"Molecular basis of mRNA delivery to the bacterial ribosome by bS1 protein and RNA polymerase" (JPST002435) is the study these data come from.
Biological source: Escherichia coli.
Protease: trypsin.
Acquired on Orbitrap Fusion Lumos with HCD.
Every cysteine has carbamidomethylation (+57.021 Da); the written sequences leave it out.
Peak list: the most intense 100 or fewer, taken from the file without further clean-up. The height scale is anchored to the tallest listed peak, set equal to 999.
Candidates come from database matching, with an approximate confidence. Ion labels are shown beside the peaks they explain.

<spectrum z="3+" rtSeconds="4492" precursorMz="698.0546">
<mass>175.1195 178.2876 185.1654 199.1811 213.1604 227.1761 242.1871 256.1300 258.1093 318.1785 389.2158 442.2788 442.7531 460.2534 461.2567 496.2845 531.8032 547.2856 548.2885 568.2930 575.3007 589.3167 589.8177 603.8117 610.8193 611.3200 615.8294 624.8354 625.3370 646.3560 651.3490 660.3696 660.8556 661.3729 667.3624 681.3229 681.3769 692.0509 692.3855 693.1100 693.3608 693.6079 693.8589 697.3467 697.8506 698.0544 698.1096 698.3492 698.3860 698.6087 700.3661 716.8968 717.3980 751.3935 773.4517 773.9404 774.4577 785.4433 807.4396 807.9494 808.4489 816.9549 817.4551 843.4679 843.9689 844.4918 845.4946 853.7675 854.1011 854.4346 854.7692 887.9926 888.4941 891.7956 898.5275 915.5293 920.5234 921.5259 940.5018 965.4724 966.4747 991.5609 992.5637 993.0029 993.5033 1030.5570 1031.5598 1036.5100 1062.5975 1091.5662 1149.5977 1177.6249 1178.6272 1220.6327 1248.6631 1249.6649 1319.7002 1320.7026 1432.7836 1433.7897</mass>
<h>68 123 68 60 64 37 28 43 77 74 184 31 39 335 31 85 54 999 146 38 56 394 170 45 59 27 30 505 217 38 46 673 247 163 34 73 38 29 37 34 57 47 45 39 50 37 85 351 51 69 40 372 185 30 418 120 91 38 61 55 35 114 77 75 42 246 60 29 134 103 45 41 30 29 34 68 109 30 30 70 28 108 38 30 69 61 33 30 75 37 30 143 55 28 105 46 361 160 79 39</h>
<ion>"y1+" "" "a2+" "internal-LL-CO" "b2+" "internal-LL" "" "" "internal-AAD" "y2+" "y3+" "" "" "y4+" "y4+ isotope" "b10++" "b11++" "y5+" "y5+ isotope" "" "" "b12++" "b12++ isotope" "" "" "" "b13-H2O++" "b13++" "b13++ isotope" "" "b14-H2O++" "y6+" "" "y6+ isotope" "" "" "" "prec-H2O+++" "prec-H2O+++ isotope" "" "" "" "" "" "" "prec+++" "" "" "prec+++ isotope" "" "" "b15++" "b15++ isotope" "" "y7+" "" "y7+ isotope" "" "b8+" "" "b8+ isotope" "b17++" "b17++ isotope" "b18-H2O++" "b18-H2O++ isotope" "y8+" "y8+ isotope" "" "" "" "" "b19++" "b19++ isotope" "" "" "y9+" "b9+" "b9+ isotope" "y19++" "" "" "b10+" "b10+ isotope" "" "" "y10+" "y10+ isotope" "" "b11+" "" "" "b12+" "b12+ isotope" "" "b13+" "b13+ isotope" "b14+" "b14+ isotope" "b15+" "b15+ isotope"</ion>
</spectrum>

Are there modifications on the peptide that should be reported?
Yes - methylation on E20.

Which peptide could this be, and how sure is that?
VLESLHGALAADAALLSAAE[Methyl]R (prob. 0.90)

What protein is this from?
Chaperone protein HscA (hscA, P0A6Z2), residues 539 to 559.

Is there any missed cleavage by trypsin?
No missed sites.